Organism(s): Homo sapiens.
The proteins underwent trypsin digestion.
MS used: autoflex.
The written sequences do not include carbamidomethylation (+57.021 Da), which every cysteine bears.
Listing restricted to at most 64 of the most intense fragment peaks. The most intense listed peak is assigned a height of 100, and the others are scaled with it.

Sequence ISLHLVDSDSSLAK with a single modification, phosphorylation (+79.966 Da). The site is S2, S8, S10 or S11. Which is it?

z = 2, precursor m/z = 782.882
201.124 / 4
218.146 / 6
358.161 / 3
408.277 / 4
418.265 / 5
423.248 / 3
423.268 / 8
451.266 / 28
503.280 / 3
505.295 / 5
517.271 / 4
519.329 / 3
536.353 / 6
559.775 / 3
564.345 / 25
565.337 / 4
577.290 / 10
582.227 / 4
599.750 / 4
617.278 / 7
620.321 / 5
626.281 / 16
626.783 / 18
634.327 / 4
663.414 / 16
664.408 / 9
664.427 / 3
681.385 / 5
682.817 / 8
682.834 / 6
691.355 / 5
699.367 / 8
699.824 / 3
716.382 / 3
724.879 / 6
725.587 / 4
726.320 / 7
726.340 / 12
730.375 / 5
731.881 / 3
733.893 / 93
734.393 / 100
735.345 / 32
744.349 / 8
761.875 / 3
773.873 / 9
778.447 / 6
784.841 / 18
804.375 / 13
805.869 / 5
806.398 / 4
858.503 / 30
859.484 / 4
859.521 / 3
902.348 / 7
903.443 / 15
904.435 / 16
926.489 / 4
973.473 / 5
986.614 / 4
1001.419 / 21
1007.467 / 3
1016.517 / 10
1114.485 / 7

Putting the modification on S8 matches y5 at 505.295 and y6 at 620.321; putting it on S10 does not. A modification at S8 accounts for y4 at 418.265, y5 at 505.295 and y6 at 620.321, whereas one at S11 does not. The evidence from b4 at 451.266, b5 at 564.345 and y9 at 1001.419 fits S8 and not S2. Site assignment: S8 (ISLHLVDS[+79.9663]DSSLAK).

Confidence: 0.99
Explained peaks: 734.393 [parent-H3PO4++ M+1], 733.893 [parent-H3PO4++], 451.266 [b4], 564.345 [b5], 1001.419 [y9], 626.783 [y11++ M+1], 626.281 [y11++], 663.414 [b6], 903.443 [y9-H3PO4], 804.375 [y8-H3PO4], 726.340 [y13++], 577.290 [y11-H3PO4++], 1016.517 [y10-H3PO4], 773.873 [parent-H2O++], 423.268 [a4], 902.348 [y8], 617.278 [y11-H2O++], 1114.485 [y10], 536.353 [a5], 778.447 [b7], 218.146 [y2], 682.834 [y12++], 418.265 [y4], 620.321 [y6], 505.295 [y5], 201.124 [b2]